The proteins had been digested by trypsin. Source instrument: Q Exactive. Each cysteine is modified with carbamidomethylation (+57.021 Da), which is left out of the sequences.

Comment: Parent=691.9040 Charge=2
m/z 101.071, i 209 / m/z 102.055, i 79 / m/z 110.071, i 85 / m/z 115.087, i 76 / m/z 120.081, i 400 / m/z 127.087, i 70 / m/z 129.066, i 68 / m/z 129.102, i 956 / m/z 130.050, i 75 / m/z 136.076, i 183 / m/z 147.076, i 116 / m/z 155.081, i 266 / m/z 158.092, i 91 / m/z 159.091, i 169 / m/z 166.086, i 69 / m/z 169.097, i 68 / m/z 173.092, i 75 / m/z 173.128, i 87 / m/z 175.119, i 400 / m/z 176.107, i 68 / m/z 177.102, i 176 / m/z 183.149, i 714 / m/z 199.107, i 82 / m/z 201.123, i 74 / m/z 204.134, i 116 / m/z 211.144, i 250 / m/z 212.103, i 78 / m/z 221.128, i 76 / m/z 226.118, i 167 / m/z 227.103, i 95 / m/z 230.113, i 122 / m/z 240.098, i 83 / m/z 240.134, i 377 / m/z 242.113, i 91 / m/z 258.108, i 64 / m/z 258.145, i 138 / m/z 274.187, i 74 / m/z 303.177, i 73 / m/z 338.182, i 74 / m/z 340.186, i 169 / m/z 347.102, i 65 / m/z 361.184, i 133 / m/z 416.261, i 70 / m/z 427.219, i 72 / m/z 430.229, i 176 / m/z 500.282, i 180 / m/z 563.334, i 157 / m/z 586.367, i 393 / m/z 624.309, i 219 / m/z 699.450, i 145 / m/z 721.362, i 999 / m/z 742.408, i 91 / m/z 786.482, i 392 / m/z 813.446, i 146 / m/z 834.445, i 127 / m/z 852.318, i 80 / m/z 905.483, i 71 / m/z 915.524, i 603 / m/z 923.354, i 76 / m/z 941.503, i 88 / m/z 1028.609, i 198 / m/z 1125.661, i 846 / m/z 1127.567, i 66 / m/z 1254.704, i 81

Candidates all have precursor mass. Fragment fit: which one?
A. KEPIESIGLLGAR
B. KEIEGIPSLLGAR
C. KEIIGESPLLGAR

KEPIESIGLLGAR (A).

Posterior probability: 0.99
Ions assigned: imm E 102.06, y1-NH3 158.09, y1 175.12, b2-H2O 240.13, b2 258.15, y3 303.18, int. EPI 340.19, y4 416.26, int. PIES 427.22, y11++ 563.33, y6 586.37, y7 699.45, y8 786.48, y9 915.52, y10 1028.61, y11 1125.66, y12 1254.70